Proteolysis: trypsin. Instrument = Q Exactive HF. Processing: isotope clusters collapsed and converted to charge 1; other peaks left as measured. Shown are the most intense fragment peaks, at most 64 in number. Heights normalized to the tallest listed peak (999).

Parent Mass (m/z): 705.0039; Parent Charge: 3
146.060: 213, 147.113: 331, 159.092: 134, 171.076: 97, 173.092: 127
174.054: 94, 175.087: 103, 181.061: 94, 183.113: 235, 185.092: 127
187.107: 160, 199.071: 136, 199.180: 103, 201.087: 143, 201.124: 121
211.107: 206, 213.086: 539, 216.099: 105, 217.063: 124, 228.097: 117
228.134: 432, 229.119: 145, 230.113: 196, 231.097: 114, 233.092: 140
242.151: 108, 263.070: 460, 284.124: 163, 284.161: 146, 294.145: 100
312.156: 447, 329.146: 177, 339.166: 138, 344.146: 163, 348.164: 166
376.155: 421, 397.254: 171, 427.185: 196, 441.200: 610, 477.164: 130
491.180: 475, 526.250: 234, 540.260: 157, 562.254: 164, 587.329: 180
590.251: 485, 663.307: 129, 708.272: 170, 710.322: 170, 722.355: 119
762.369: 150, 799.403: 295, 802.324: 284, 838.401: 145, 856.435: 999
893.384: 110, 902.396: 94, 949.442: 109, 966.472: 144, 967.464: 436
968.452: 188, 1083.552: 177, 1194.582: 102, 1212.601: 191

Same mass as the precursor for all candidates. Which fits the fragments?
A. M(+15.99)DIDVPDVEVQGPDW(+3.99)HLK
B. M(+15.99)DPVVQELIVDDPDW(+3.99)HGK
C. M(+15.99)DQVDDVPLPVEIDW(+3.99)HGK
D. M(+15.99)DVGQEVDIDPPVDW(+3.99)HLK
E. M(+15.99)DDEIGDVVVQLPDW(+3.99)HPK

A
Matched fragment ions of the b and y series: 13 for A, 2 for B, 2 for C, 4 for D and 2 for E.

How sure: 90%
Matched peaks: y1 +K (147.113); y3 +HL (397.254); y4 +W(+3.99) (587.329); y6 +PD (799.403); y7 +G (856.435); y9 +VQ (1083.552); y10 +E (1212.601); y13^2 +PDV (762.369); b2 +M(+15.99)D (263.070); b3 +I (376.155); b4 +D (491.180); b5 +V (590.251); b7 +PD (802.324); y8-18 (966.472); y8-17 (967.464); y10-18 (1194.582); b2-64 (199.071); b3-64 (312.156); b4-64 (427.185); b5-64 (526.250); a3 (348.164); a5 (562.254); int PD-28 (185.092); int DI-28 (201.124); int PD (213.086); int VQ (228.134); int DI (229.119); int DID (344.146); int PDVE (441.200); W immonium (159.092)